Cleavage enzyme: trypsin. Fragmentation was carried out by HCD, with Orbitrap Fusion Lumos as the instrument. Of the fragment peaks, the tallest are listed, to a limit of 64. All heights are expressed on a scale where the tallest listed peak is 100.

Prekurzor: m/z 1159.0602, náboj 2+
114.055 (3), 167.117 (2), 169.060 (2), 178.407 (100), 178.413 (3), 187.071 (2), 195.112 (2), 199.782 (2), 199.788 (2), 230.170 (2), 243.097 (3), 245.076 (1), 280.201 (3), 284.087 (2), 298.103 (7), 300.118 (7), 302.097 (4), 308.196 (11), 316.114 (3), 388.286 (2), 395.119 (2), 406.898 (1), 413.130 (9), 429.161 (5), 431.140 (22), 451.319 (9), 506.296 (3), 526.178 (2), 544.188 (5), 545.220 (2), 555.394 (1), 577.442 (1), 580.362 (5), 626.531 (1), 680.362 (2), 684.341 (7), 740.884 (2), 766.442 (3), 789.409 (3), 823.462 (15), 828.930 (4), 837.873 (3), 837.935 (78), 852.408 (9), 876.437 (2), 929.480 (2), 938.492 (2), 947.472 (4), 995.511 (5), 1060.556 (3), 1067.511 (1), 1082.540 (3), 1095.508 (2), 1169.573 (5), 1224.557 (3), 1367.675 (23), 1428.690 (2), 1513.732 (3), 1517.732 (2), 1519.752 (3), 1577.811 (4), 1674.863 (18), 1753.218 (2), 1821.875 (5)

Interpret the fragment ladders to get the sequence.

The uncharged mass of the precursor at m/z 1159.0602 (2+) is 2316.106 Da.

y series, read from the C-terminus, beginning at water plus a proton (19.018):
y1 451.319: +432.301 = K(+304.21)
y2 580.362: +129.043 = E
y3 766.442: +186.080 = W
y4 823.462: +57.020 = G
y5 938.492: +115.030 = D
y6 995.511: +57.019 = G
y7 1082.540: +87.029 = S
y8 1169.573: +87.033 = S
y10 1367.675: +198.102 = a gap that fits P + T (order open)
y12 1577.811: +210.136 = a gap that fits L/I + P (order open)
y13 1674.863: +97.052 = P
Subtracting the last y ion from MH+: 642.25 = residues not identified by this step

b-ion series, N-terminus onward, starting at 1.007 (a proton):
b1 114.055: +113.048 = A with the terminal +42.01
b2 243.097: +129.042 = E
b3 300.118: +57.021 = G
b4 429.161: +129.043 = E
b5 544.188: +115.027 = D

The complement of y 1674.863 lies 99.07 from b 544.188: V

Reading, N- to C-terminus: (+42.01)-AEGEDVP{210.136}{198.102}SSGDGWEK(+304.21) (unresolved stretches are given as masses).

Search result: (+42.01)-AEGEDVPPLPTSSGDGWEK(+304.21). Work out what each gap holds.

PL accounts for the 210.136 gap (calc. 210.137).
PT accounts for the 198.102 gap (calc. 198.100).
Whole peptide: calculated 2316.108 Da, measured 2316.106.

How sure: almost certain, 99%
Fragment matches: 114.06 = b1, 167.12 = int PP-CO, 169.06 = int EG-H2O, 187.07 = int EG, 195.11 = int PP, 243.10 = b2, 245.08 = int ED, 284.09 = int GED-H2O, 298.10 = int EGE-H2O, 300.12 = b3, 302.10 = int GED, 308.20 = int PPL, 316.11 = int EGE, 429.16 = b4, 431.14 = int EGED, 451.32 = y1, 506.30 = int PPLPT, 526.18 = b5-H2O, 544.19 = b5, 545.22 = int PTSSGD, 580.36 = y2, 684.34 = y10 2+, 740.88 = y11 2+, 766.44 = y3, 789.41 = y12 2+, 823.46 = y4, 828.93 = y13-H2O 2+, 837.94 = y13 2+, 938.49 = y5, 995.51 = y6, 1082.54 = y7, 1169.57 = y8, 1367.68 = y10, 1577.81 = y12, 1674.86 = y13